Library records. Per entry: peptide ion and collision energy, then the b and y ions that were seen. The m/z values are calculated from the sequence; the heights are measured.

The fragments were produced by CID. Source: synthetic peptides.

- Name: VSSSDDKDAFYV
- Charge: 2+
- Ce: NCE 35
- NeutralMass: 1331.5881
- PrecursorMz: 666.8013
Peak;Ion m/z;intensity;label
1;274.140;1;b3+
2;281.150;33;y2+
3;361.172;1;b4+
4;428.218;8;y3+
5;429.206;2;y7++
6;453.196;1;b9++
7;476.199;4;b5+
8;499.255;2;y4+
9;526.730;7;b10++
10;530.235;1;y9++
11;573.751;8;y10++
12;591.226;7;b6+
13;608.262;100;b11++
14;614.282;2;y5+
15;617.267;7;y11++
16;719.321;2;b7+
17;742.377;3;y6+
18;834.348;1;b8+
19;857.404;4;y7+
20;905.385;14;b9+
21;972.431;4;y8+
22;1052.453;82;b10+
23;1059.463;3;y9+
24;1146.495;9;y10+
25;1215.516;6;b11+
26;1233.527;1;y11+
//

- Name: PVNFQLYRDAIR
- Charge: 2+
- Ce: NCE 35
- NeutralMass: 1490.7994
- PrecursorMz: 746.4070
Peak;Ion m/z;intensity;label
1;288.203;2;y2+
2;311.171;9;b3+
3;359.240;63;y3+
4;453.761;1;y7++
5;458.240;5;b4+
6;474.267;11;y4+
7;509.777;1;b8++
8;517.791;1;y8++
9;567.291;7;b9++
10;586.298;6;b5+
11;591.325;5;y9++
12;602.809;5;b10++
13;630.368;2;y5+
14;648.346;7;y10++
15;659.351;1;b11++
16;697.881;3;y11++
17;699.382;4;b6+
18;793.432;2;y6+
19;862.446;2;b7+
20;906.516;3;y7+
21;1018.547;15;b8+
22;1034.574;2;y8+
23;1133.574;100;b9+
24;1181.643;1;y9+
25;1204.611;9;b10+
26;1295.686;1;y10+
27;1317.695;36;b11+
//

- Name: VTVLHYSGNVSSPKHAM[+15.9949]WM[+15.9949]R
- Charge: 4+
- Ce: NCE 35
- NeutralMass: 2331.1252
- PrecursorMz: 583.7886
Peak;Ion m/z;intensity;label
1;175.119;2;y1+
2;201.123;7;b2+
3;275.671;1;b5++
4;288.460;1;y6+++
5;300.192;2;b3+
6;322.154;1;y2+
7;328.138;1;y4++
8;357.203;1;b6++
9;363.509;6;y8+++
10;363.657;6;y5++
11;392.520;2;y9+++
12;413.276;4;b4+
13;421.530;9;y10+++
14;429.229;2;b8++
15;432.186;5;y6++
16;486.251;14;b9++
17;490.596;1;b14+++
18;492.568;3;y12+++
19;496.234;4;y7++
20;508.234;6;y3+
21;511.575;7;y13+++
22;536.283;17;b15+++
23;540.585;7;y14+++
24;544.760;18;y8++
25;550.335;7;b5+
26;559.962;8;b16+++
27;588.276;3;y9++
28;594.940;5;y15+++
29;608.974;3;b17+++
30;622.817;9;b12++
31;631.792;100;y10++
32;640.626;26;y16+++
33;655.269;3;y4+
34;671.000;1;b18+++
35;671.344;1;b13++
36;678.321;40;y17+++
37;681.326;12;y11++
38;711.344;27;y18+++
39;713.398;5;b6+
40;720.012;1;b19+++
41;726.306;6;y5+
42;735.391;3;b14++
43;738.348;4;y12++
44;766.858;8;y13++
45;800.430;5;b7+
46;803.920;3;b15++
47;810.375;10;y14++
48;839.439;1;b16++
49;857.452;3;b8+
50;863.365;5;y6+
51;960.436;3;y16++
52;971.495;24;b9+
53;991.460;1;y7+
54;1016.978;1;y17++
55;1070.563;3;b10+
56;1088.513;1;y8+
57;1157.595;1;b11+
58;1244.627;1;b12+
59;1262.577;1;y10+
60;1469.775;1;b14+
//

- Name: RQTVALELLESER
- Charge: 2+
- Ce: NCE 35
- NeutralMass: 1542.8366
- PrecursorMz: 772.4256
Peak;Ion m/z;intensity;label
1;285.167;3;b2+
2;304.162;5;y2+
3;335.206;3;b6++
4;373.706;6;y6++
5;386.215;8;b3+
6;391.194;64;y3+
7;399.727;3;b7++
8;438.227;5;y7++
9;456.269;7;b8++
10;485.283;10;b4+
11;520.236;13;y4+
12;530.288;4;y9++
13;556.320;18;b5+
14;630.346;8;y11++
15;633.320;18;y5+
16;669.404;38;b6+
17;685.370;19;b12++
18;694.375;6;y12++
19;746.404;79;y6+
20;798.447;92;b7+
21;875.447;18;y7+
22;911.531;55;b8+
23;988.531;19;y8+
24;1024.615;39;b9+
25;1059.568;29;y9+
26;1153.658;100;b10+
27;1158.636;14;y10+
28;1240.690;11;b11+
29;1259.684;30;y11+
30;1369.732;76;b12+
31;1387.743;61;y12+
//

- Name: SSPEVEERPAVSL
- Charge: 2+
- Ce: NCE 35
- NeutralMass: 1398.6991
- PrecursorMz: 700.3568
Peak;Ion m/z;intensity;label
1;219.134;2;y2+
2;272.124;1;b3+
3;318.202;1;y3+
4;386.222;1;y7++
5;389.239;1;y4+
6;401.167;3;b4+
7;486.292;11;y5+
8;500.235;4;b5+
9;500.277;4;y9++
10;506.241;1;b9++
11;541.759;3;b10++
12;591.293;12;b11++
13;613.325;100;y11++
14;629.278;3;b6+
15;634.810;22;b12++
16;642.393;6;y6+
17;758.320;2;b7+
18;771.436;6;y7+
19;900.479;12;y8+
20;914.421;15;b8+
21;999.547;3;y9+
22;1011.474;1;b9+
23;1082.511;2;b10+
24;1128.589;1;y10+
25;1181.580;11;b11+
26;1225.642;1;y11+
27;1268.612;1;b12+
//